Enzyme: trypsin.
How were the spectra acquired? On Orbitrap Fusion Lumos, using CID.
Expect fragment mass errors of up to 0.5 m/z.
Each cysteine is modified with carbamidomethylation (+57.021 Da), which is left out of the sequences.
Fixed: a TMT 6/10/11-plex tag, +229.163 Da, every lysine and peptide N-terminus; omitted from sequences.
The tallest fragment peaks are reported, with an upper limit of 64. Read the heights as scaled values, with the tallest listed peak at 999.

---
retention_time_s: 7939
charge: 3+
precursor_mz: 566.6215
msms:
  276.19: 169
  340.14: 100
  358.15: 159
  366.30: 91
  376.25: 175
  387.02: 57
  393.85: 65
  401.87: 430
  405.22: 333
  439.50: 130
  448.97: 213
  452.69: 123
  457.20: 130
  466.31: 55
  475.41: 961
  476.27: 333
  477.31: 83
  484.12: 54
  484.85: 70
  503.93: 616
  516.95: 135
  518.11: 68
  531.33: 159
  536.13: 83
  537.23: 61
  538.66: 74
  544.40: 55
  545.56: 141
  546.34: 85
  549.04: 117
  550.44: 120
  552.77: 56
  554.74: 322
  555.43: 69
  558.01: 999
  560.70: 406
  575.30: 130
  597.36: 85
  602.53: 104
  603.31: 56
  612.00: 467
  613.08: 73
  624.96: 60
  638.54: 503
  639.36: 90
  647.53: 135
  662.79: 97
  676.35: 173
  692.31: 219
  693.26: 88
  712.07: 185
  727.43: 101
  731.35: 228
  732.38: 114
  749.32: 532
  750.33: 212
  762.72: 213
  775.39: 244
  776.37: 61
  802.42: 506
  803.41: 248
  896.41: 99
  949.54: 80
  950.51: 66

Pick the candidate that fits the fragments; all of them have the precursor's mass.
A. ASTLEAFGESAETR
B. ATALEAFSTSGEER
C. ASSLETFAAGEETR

Which one? A, ASTLEAFGESAETR. The b and y ion matches total 13 for A, 4 for B and 6 for C.

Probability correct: 99%
Labelled peaks: 276.19 = y2, 405.22 = y3, 476.27 = y4, 692.31 = y6, 749.32 = y7, 896.41 = y8, 448.97 = y8++, 484.12 = y9++, 549.04 = y10++, 731.35 = b5, 802.42 = b6, 401.87 = b6++, 949.54 = b7, 475.41 = b7++, 503.93 = b8++, 612.00 = b10++, 712.07 = b12++, 466.31 = b7-H2O++, 638.54 = b11-H2O++, 366.30 = y7-H2O++ or b5++, 560.70 = parent-H2O+++, 477.31 = y4 isotope, 693.26 = y6 isotope, 732.38 = b5 isotope, 750.33 = y7 isotope, 803.41 = b6 isotope